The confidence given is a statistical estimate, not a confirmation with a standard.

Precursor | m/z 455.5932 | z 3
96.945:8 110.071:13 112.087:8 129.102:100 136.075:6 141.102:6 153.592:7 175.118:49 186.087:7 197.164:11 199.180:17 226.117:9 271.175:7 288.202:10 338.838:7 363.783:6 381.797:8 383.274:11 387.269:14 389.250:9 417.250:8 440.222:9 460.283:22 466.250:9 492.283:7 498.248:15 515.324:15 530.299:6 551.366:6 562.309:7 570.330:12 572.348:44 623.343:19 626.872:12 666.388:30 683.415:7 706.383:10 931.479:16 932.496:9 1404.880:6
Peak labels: R-NH3 immonium (112.087), Y immonium (136.075), y1 (175.118), y2-NH3 (271.175), y2 (288.202), y3 (389.250), y4 (460.283), y8-CH4SO²⁺ (466.250), y8²⁺ (498.248), y9-CH4SO²⁺ (530.299), y9²⁺ (562.309), y5 (623.343), y6-CH4SO (706.383)
Best candidate: KLKPQM[+15.9949]YATIR
Reliability: 99%
Alternatives: nothing close
Calculated monoisotopic mass: 1363.7646 Da; Precursor mass error: -5.0 ppm; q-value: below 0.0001; Taxon: Nitrospira moscoviensis
Probably co-isolated: LIRPADKGQVLR (3+), giving b3 (383.274), y3 (387.269), b5 (551.366), y5 (572.348), b6 (666.388)

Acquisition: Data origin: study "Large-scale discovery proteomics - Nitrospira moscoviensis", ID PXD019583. The sample was obtained from Nitrospira moscoviensis. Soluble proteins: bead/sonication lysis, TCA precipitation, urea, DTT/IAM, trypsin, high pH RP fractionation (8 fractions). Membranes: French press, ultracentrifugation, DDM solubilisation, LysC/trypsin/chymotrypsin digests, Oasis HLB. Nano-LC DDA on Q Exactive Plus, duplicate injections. Sample conditions: run type: fraction series; strain: M-1; genome: NZ_CP011801.1; material: cells; medium: NOB mineral salts medium with nitrite; setting: membrane bioreactor, steady state; extract: soluble protein fraction, high pH reversed-phase fractionated; fraction: high pH fraction 6. Cleavage enzyme: trypsin.